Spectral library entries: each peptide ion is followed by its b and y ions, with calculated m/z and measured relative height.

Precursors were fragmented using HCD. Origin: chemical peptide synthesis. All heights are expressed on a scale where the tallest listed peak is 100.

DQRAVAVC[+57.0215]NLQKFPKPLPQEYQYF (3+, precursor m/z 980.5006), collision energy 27
'166.086': 15 "y1"; '329.150': 48 "y2"; '450.721': 6 "b8^2"; '457.208': 9 "y3"; '507.743': 19 "b9^2";
'564.285': 18 "b10^2"; '570.299': 18 "b5"; '628.314': 12 "b11^2"; '641.337': 13 "b6"; '692.362': 9 "b12^2";
'740.405': 34 "b7"; '765.896': 84 "b13^2"; '814.422': 13 "b14^2"; '878.470': 28 "b15^2"; '900.436': 12 "b8";
'974.425': 30 "y7"; '983.538': 100 "b17^2"; '1014.479': 18 "b9"; '1096.094': 22 "b19^2"; '1127.563': 12 "b10";
'1160.615': 46 "b20^2"; '1185.601': 7 "y19^2"; '1242.147': 34 "b21^2"; '1255.621': 15 "b11"; '1306.176': 27 "b22^2";
'1409.710': 15 "y11"

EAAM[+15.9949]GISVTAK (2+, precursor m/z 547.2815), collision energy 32
'147.113': 23 "y1"; '201.087': 27 "b2"; '218.150': 25 "y2"; '272.124': 15 "b3"; '319.198': 46 "y3";
'411.723': 10 "y8^2"; '418.266': 11 "y4"; '419.159': 4 "b4"; '447.242': 6 "y9^2"; '505.298': 80 "y5";
'589.265': 2 "b6"; '618.382': 15 "y6"; '675.404': 100 "y7"; '822.439': 10 "y8"; '893.476': 6 "y9"

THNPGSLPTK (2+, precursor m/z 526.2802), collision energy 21
'147.113': 3 "y1"; '239.114': 100 "b2"; '345.213': 13 "y3"; '353.157': 42 "b3"; '458.297': 1 "y4";
'475.756': 13 "y9^2"; '602.351': 1 "y6"; '699.404': 67 "y7"; '707.347': 9 "b7"; '804.400': 1 "b8";
'813.446': 97 "y8"

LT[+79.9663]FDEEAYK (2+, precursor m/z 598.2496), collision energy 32
'147.113': 26 "y1"; '295.105': 16 "b2"; '310.176': 43 "y2"; '381.213': 38 "y3"; '451.201': 4 "y7^2";
'510.256': 26 "y4"; '639.298': 47 "y5"; '754.325': 100 "y6"; '901.394': 92 "y7"; '1082.408': 6 "y8"

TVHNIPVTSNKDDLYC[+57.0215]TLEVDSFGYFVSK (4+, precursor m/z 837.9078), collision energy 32
'147.113': 18 "y1"; '201.123': 15 "b2"; '234.145': 43 "y2"; '331.685': 7 "b6^2"; '333.213': 21 "y3";
'338.182': 18 "b3"; '452.225': 42 "b4"; '480.282': 28 "y4"; '565.309': 100 "b5"; '566.621': 4 "b15^3";
'643.345': 16 "y5"; '653.841': 7 "b12^2"; '662.362': 6 "b6"; '700.366': 59 "y6"; '711.355': 21 "b13^2";
'746.372': 4 "y13^2"; '761.430': 25 "b7"; '767.897': 79 "b14^2"; '847.435': 32 "y7"; '849.428': 34 "b15^2";
'862.478': 11 "b8"; '929.444': 13 "b16^2"; '934.467': 45 "y8"; '949.510': 7 "b9"; '966.469': 7 "y25^3";
'979.967': 25 "b17^2"; '1036.510': 17 "b18^2"; '1049.494': 73 "y9"; '1063.553': 9 "b10"; '1101.031': 14 "b19^2";
'1148.562': 39 "y10"; '1150.565': 10 "b20^2"; '1208.078': 5 "b21^2"; '1277.605': 32 "y11"; '1306.675': 7 "b12";
'1390.689': 4 "y12"; '1534.786': 4 "b14"

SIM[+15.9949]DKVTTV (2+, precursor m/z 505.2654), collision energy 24
'118.086': 24 "y1"; '201.123': 38 "b2"; '219.134': 34 "y2"; '320.182': 4 "y3"; '348.159': 8 "b3";
'405.207': 30 "y7^2"; '446.726': 16 "b8^2"; '461.749': 8 "y8^2"; '547.345': 3 "y5"; '591.281': 8 "b5";
'662.372': 25 "y6"; '690.349': 16 "b6"; '791.397': 36 "b7"; '809.407': 100 "y7"; '892.444': 21 "b8"

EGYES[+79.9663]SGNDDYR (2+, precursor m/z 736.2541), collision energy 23
'175.119': 24 "y1"; '187.071': 7 "b2"; '338.182': 100 "y2"; '350.135': 22 "b3"; '453.209': 30 "y3";
'479.177': 32 "b4"; '561.690': 24 "y9^2"; '568.236': 24 "y4"; '643.222': 34 "y10^2"; '682.279': 23 "y5";
'739.301': 96 "y6"; '826.333': 43 "y7"; '993.331': 93 "y8"; '1122.374': 25 "y9"; '1134.326': 22 "b10"

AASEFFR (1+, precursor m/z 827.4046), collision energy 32
'143.081': 9 "b2"; '175.119': 100 "y1"; '230.114': 13 "b3"; '322.187': 13 "y2"; '359.156': 39 "b4";
'469.256': 75 "y3"; '506.225': 27 "b5"; '598.298': 11 "y4"; '653.293': 4 "b6"; '685.330': 6 "y5"

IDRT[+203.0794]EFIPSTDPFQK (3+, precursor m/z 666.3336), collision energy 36
'147.113': 21 "y1"; '229.118': 3 "b2"; '275.171': 18 "y2"; '422.240': 11 "y3"; '460.230': 12 "y8^2";
'519.293': 100 "y4"; '822.399': 5 "y7"; '919.452': 44 "y8"

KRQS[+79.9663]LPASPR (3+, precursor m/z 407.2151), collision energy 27
'175.119': 3 "y1"; '264.150': 60 "y5^2"; '272.172': 5 "y2"; '290.634': 2 "b4^2"; '359.204': 16 "y3";
'413.262': 4 "b3"; '430.241': 30 "y4"; '527.294': 100 "y5"; '546.271': 2 "y9^2"; '580.260': 1 "b4";
'640.378': 3 "y6"; '693.344': 2 "b5"

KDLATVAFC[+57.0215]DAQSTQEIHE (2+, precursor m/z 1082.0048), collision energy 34
'148.060': 3 "y1"; '244.129': 31 "b2"; '285.119': 100 "y2"; '357.213': 18 "b3"; '398.203': 20 "y3";
'428.250': 20 "b4"; '527.246': 13 "y4"; '529.298': 14 "b5"; '628.366': 21 "b6"; '655.305': 9 "y5";
'699.404': 14 "b7"; '756.352': 12 "y6"; '843.384': 17 "y7"; '846.472': 10 "b8"; '1042.480': 13 "y9";
'1121.530': 6 "b10"; '1157.507': 8 "y10"; '1317.538': 7 "y11"; '1320.625': 4 "b12"

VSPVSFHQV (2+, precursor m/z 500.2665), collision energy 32
'118.086': 12 "y1"; '187.108': 31 "b2"; '246.145': 12 "y2"; '284.160': 10 "b3"; '358.690': 2 "y6^2";
'383.204': 43 "y3"; '407.216': 100 "y7^2"; '450.732': 7 "y8^2"; '530.272': 13 "y4"; '617.304': 100 "y5";
'716.373': 47 "y6"; '813.425': 53 "y7"; '900.457': 10 "y8"

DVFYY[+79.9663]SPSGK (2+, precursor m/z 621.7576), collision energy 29
'147.113': 1 "y1"; '204.134': 4 "y2"; '215.103': 47 "b2"; '291.166': 2 "y3"; '362.171': 17 "b3";
'388.219': 23 "y4"; '441.176': 14 "y7^2"; '475.251': 21 "y5"; '514.710': 82 "y8^2"; '525.234': 1 "b4";
'718.281': 100 "y6"; '881.344': 99 "y7"; '1028.412': 81 "y8"